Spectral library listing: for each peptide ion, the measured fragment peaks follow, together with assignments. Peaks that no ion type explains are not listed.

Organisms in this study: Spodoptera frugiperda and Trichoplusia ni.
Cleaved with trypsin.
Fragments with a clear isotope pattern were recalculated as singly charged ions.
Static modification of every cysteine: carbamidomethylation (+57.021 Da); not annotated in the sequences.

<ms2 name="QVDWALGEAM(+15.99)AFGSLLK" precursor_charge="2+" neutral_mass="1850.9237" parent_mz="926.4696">
<peak_mz>120.081 129.102 130.086 147.113 159.092 200.139 210.124 211.108 228.134 242.150 260.197 274.119 302.114 325.151 326.132 343.162 373.150 460.313 512.214 517.334 529.236 582.269 583.255 600.276 664.405 735.441 818.480 889.520 953.511 1075.578 1139.577 1188.665 1252.661 1259.700 1323.701</peak_mz>
<ab>48 26 18 36 100 98 18 31 37 14 25 17 44 50 36 53 40 15 49 40 12 14 31 18 31 27 14 22 19 94 56 50 30 28 15</ab>
<label>"imm. F" "y1-H2O" "y1-NH3" "y1" "imm. W" "a2" "b2-H2O" "b2-NH3" "b2" "ALG internal" "y2" "DW-CO internal" "DW internal" "b3-H2O" "b3-NH3" "b3" "DWA internal" "y4" "b4-NH3" "y5" "b4" "b5-H2O" "b5-NH3" "b5" "y6" "y7" "y8-CH4SO" "y9-CH4SO" "y9" "y11-CH4SO" "y11" "y12-CH4SO" "y12" "y13-CH4SO" "y13"</label>
</ms2>
Certainty: 0.99

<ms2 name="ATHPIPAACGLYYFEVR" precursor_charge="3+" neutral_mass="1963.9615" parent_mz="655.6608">
<peak_mz>110.072 120.081 133.043 136.076 158.093 169.097 175.119 240.134 257.161 274.187 310.151 403.229 492.293 520.287 550.296 688.377 713.360 759.412 876.424 976.466 989.510 1046.530 1089.549</peak_mz>
<ab>28 71 25 100 10 10 55 8 10 43 18 12 9 35 54 27 70 25 81 36 10 27 11</ab>
<label>"imm. H" "imm. F" "imm. C(cam)" "imm. Y" "y1-NH3" "PA internal" "y1" "PAA internal" "y2-NH3" "y2" "b3" "y3" "a5" "b5" "y4" "b7" "y5" "b8" "y6" "b10" "y7" "y8" "b11"</label>
</ms2>
Certainty: 0.99

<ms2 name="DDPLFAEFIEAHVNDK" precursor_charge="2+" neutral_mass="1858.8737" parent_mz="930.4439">
<peak_mz>110.072 120.081 129.102 130.086 147.113 183.149 191.118 209.103 211.144 213.087 219.112 231.061 237.134 262.139 300.120 308.170 310.103 326.171 328.114 338.146 348.156 358.212 376.183 413.203 429.250 441.198 466.205 475.249 558.293 588.262 595.283 612.310 659.304 683.345 788.350 812.389 925.475 1072.543 1201.592 1272.619 1419.701</peak_mz>
<ab>17 23 14 10 18 57 7 5 62 7 9 9 7 11 7 6 8 10 100 6 10 20 23 22 7 35 11 17 9 15 5 39 14 29 9 29 15 28 29 52 16</ab>
<label>"imm. H" "imm. F" "y1-H2O" "y1-NH3" "y1" "PL-CO internal" "FA-CO internal" "AH internal" "PL internal" "DP internal" "FA internal" "b2" "HV internal" "y2" "a3" "AHV internal" "b3-H2O" "DPL internal" "b3" "EAH internal" "FAE internal" "PLF internal" "y3" "a4" "PLFA internal" "b4" "HVND internal" "y4" "PLFAE internal" "b5" "y5-NH3" "y5" "b6" "y6" "b7" "y7" "y8" "y9" "y10" "y11" "y12"</label>
</ms2>
Certainty: 0.99

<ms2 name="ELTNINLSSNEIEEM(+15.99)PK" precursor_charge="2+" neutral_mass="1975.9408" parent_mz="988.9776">
<peak_mz>129.103 147.113 198.087 200.139 215.139 216.098 225.123 226.154 228.134 243.134 244.165 326.171 327.203 329.182 342.176 344.182 357.177 391.201 440.214 441.201 456.246 458.225 520.246 553.296 571.309 585.289 631.279 649.284 668.327 698.375 762.371 941.457 1005.459 1028.490 1092.485 1115.522 1179.521 1228.605 1292.610 1342.649 1389.632 1406.649 1455.738</peak_mz>
<ab>16 16 22 37 71 100 30 16 43 55 64 51 20 29 12 16 19 48 43 25 17 38 35 45 24 29 14 26 14 17 17 14 13 37 30 82 79 31 29 75 14 28 14</ab>
<label>"y1-H2O" "y1" "TN-H2O internal" "NI-CO internal" "a2" "TN internal" "b2-H2O" "y2-H2O" "NI internal" "b2" "y2" "b3-H2O" "y3-CH4SO" "LTN internal" "NIN internal" "b3" "NEI internal" "y3" "b4-H2O" "b4-NH3" "y4-CH4SO" "b4" "y4" "b5-H2O" "b5" "y5-CH4SO" "y5-H2O" "y5" "b6-NH3" "y6-CH4SO" "y6" "y8-CH4SO" "y8" "y9-CH4SO" "y9" "y10-CH4SO" "y10" "y11-CH4SO" "y11" "y12-CH4SO" "y12-NH3" "y12" "y13-CH4SO"</label>
</ms2>
Certainty: 0.99